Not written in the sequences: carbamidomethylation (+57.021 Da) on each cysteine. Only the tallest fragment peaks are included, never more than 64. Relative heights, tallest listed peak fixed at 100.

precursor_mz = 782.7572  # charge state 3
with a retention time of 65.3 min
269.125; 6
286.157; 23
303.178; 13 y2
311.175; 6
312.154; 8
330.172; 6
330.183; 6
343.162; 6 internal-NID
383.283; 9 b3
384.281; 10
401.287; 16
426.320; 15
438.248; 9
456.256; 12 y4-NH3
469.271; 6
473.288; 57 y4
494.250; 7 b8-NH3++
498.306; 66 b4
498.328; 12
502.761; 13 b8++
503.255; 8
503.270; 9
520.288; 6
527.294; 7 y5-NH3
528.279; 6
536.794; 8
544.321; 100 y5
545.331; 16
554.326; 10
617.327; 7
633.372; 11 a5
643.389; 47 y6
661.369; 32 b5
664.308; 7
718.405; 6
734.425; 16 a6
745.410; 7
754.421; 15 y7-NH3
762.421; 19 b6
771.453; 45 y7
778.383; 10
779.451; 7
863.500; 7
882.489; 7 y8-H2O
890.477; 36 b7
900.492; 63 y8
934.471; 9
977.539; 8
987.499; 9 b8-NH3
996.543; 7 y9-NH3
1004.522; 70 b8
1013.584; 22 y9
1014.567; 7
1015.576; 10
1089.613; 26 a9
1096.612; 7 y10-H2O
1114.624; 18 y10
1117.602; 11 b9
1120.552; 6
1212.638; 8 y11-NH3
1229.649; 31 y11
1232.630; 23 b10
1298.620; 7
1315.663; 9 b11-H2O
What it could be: {"LLRN[Deamidated]YTQNIDTLEQVAGIQR": 0.98}
Modified residues: deamidation on N4
Elemental formula: C101H168N30O34
Theoretical neutral mass: 2345.2339 Da
Precursor mass error: +6.7 ppm
Backbone bonds with an ion: 15 of 19
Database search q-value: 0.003

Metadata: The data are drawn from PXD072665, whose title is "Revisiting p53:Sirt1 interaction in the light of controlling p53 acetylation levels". The sample under study is from Homo sapiens. Sample details: material: recombinant Sirt1; treatment: DSBU cross-linking; extract: AspN and trypsin digest. Digestion: trypsin.